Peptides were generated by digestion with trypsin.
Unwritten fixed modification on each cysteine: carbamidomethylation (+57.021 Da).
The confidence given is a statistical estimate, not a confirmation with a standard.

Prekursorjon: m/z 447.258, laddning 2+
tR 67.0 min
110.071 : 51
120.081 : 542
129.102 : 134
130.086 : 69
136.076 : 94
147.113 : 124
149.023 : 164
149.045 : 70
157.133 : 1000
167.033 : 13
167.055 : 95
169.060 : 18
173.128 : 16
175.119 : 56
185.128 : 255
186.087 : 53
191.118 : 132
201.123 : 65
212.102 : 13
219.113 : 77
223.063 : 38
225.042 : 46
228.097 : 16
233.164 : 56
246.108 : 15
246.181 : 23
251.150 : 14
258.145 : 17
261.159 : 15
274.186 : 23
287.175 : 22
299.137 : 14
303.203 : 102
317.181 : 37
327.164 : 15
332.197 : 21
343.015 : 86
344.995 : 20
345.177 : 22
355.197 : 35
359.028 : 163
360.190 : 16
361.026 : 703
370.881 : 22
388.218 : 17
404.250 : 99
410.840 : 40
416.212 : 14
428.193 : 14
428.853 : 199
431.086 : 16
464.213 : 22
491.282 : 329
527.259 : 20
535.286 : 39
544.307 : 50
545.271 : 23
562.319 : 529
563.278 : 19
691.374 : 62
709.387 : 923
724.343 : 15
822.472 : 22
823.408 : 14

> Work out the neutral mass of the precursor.
892.501 Da, calculated as (m/z − 1.00728) × 2.

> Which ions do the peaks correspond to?
120.08 (immonium F); 129.10 (y1-H2O); 130.09 (y1-NH3); 147.11 (y1); 157.13 (a2); 185.13 (b2); 191.12 (internal FA-CO); 219.11 (internal FA); 228.10 (internal STG-H2O); 233.16 (internal LF-CO); 246.11 (internal STG); 246.18 (y2); 258.15 (internal TGV); 261.16 (internal LF); 303.20 (y3); 332.20 (b3); 345.18 (internal STGV); 355.20 (y7 2+); 404.25 (y4); 491.28 (y5); 544.31 (y6-H2O); 562.32 (y6); 691.37 (y7-H2O); 709.39 (y7); 822.47 (y8)

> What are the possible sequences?
1. ALFASTGVK [firm]

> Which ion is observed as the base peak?
m/z 157.133, ion a2, the first 2 residues (AL), charge 1+, minus CO.

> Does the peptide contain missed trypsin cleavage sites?
Missed cleavages: none.

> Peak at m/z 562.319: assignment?
m/z 562.319 is due to y6, that is, the last 6 residues (ASTGVK), charge 1+.

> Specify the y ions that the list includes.
y1, y2, y3, y4, y5, y6, y7 and y8.